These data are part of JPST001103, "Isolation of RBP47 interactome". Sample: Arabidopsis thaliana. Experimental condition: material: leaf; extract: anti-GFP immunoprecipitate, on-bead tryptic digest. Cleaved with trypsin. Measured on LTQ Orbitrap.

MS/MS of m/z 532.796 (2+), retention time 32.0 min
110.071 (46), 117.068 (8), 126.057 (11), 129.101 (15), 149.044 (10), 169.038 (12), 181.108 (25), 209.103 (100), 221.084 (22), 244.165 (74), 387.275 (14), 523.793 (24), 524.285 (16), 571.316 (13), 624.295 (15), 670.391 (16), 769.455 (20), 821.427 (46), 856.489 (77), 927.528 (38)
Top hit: HASVVGQAAPK
Reliability: 99%
Modified residues: none
Monoisotopic mass: 1063.5774 Da
Observed mass: 1063.577 Da
Specificity: one end was not made by the enzyme
Order not fixed by the main ion series: G6-A9, P10-K11
Labelled peaks:
* 110.071 = imm H
* 129.101 = y1-H2O+
* 181.108 = a2+
* 209.103 = b2+
* 244.165 = y2+
* 523.793 = parent-H2O++
* 524.285 = parent-NH3++
* 571.316 = y6+
* 670.391 = y7+
* 769.455 = y8+
* 821.427 = b9+
* 856.489 = y9+
* 927.528 = y10+